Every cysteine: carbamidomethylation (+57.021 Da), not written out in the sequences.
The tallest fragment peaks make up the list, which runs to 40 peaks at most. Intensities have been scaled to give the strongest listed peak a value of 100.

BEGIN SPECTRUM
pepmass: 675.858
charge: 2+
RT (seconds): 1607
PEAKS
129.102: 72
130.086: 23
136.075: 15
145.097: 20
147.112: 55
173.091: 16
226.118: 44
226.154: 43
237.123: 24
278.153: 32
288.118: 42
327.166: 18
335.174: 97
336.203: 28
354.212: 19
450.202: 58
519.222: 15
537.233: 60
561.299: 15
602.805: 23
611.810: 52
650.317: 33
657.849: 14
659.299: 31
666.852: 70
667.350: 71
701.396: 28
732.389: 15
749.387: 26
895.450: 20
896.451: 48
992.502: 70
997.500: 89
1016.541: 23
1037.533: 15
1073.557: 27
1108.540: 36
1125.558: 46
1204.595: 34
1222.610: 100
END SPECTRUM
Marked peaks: [(147.112, "y1 +K"), (278.153, "y2 +M"), (335.174, "y3 +G"), (450.202, "y4 +N[+0.9840]"), (537.233, "y5 +S"), (650.317, "y6 +L"), (749.387, "y7 +V"), (896.451, "y8 +F"), (997.500, "y9 +T"), (1125.558, "y10 +Q"), (1222.610, "y11 +P"), (611.810, "y11(2+)"), (226.154, "b2 +KP"), (354.212, "b3 +Q"), (701.396, "b6 +TFV"), (1016.541, "b9 +LSN[+0.9840]"), (1073.557, "b10 +G"), (1204.595, "b11 +M"), (602.805, "b11(2+)"), (129.102, "y1-H2O"), (130.086, "y1-NH3"), (519.222, "y5-H2O"), (1108.540, "y10-NH3"), (336.203, "b3-H2O"), (666.852, "precursor-H2O(2+)"), (226.118, "int(PQ)"), (327.166, "int(PQT)"), (667.350, "precursor-H2O(2+)+i")]
Suggested sequence: KPQTFVLSN[+0.9840]GMK
Posterior probability: 99%
Next best: none
Modifications: deamidation on N9
Chemical formula: C60H99N15O18S
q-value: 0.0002
Species: Flavobacterium johnsoniae
Residues whose order the peaks leave open: none

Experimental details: Sample origin: Flavobacterium johnsoniae UW101. The sample: strain: UW101; extract: SDS-PAGE gel bands, trypsin digest. The digesting enzyme was trypsin. The mass spectrometer was Orbitrap Fusion Lumos.